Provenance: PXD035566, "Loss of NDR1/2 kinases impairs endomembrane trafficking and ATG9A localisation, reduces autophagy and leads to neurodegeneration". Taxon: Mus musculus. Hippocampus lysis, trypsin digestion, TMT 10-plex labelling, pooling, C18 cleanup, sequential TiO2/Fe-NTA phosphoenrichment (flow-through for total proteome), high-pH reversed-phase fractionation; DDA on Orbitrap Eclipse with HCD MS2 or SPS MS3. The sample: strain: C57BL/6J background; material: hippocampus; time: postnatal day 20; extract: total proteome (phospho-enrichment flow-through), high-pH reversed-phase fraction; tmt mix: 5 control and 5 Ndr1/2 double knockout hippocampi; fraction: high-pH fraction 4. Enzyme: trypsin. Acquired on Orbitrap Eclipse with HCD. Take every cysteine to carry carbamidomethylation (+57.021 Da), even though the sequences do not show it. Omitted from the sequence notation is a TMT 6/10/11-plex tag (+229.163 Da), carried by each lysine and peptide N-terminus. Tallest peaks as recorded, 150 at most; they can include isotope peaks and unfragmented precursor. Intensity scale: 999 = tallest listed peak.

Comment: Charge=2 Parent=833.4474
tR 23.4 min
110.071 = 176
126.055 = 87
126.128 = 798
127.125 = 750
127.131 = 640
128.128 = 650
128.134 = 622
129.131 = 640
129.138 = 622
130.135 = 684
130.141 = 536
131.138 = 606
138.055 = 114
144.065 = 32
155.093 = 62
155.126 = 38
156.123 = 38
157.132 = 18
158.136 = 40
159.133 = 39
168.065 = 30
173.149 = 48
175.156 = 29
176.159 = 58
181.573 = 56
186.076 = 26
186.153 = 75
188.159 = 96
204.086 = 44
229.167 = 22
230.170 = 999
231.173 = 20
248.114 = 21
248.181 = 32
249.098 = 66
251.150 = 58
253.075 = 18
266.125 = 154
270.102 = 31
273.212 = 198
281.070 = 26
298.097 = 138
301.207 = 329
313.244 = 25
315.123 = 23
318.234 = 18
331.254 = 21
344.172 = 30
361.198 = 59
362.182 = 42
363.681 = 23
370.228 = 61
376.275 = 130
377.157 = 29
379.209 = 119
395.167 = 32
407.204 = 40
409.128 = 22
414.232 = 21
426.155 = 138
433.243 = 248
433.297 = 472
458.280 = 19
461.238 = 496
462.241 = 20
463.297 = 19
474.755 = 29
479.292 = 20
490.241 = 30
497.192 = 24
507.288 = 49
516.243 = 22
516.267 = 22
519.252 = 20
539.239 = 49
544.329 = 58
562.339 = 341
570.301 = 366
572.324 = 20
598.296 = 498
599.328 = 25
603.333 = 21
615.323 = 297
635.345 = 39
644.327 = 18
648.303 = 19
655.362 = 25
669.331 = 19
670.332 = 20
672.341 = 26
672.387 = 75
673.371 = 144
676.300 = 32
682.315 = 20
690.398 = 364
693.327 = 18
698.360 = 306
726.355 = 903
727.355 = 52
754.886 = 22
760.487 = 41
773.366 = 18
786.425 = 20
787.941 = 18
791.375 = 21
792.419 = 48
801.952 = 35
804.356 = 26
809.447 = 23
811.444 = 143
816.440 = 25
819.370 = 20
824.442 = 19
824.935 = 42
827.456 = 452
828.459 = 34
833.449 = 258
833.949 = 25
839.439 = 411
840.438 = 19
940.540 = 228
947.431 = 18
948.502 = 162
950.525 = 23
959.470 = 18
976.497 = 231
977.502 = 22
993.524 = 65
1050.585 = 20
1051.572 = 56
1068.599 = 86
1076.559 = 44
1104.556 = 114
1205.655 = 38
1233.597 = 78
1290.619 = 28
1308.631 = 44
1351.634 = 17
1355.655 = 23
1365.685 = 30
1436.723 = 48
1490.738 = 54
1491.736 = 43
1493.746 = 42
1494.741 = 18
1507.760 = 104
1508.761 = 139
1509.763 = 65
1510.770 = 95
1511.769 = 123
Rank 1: ACHQLHQEGK (confidence 0.99)
Modifications: only the fixed ones; Calculated monoisotopic mass: 1664.8823 Da; Matched intensity: 82%; Bond coverage: 9 of 9; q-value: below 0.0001; Protein: Aflatoxin B1 aldehyde reductase member 2 (Akr7a2, Q8CG76); Protein positions: 163-172; Order taken from the database: none
Peak labels: 110.071: H immonium; 126.128: tag reporter; 127.125: tag reporter; 127.131: tag reporter; 128.128: tag reporter; 128.134: tag reporter; 129.131: tag reporter; 129.138: tag reporter; 130.135: tag reporter; 130.141: tag reporter; 131.138: tag reporter; 230.170: whole tag; 231.173: whole tag M+1; 251.150: internal-LH; 266.125: internal-HQ; 270.102: internal-CH-CO; 273.212: a1; 298.097: internal-CH; 301.207: b1; 376.275: y1; 377.157: internal-HQE-H2O; 379.209: internal-HQL; 395.167: internal-HQE; 414.232: y5^2; 426.155: internal-CHQ; 433.243: a2; 433.297: y2; 461.238: b2; 462.241: b2 M+1; 516.267: internal-HQLH; 539.239: internal-CHQL; 544.329: y3-H2O; 562.339: y3; 570.301: a3; 598.296: b3; 603.333: y8^2; 672.387: y4-H2O; 673.371: y4-NH3; 690.398: y4; 698.360: a4; 726.355: b4; 727.355: b4 M+1; 809.447: y5-H2O; 811.444: a5; 824.442: precursor-H2O^2; 824.935: precursor-NH3^2; 827.456: y5; 828.459: y5 M+1; 833.449: precursor^2; 833.949: precursor^2 M+1; 839.439: b5; 840.438: b5 M+1; 940.540: y6; 948.502: a6; 959.470: b6-NH3; 976.497: b6; 977.502: b6 M+1; 1050.585: y7-H2O; 1051.572: y7-NH3; 1068.599: y7; 1076.559: a7; 1104.556: b7; 1205.655: y8; 1233.597: b8; 1290.619: b9; 1365.685: y9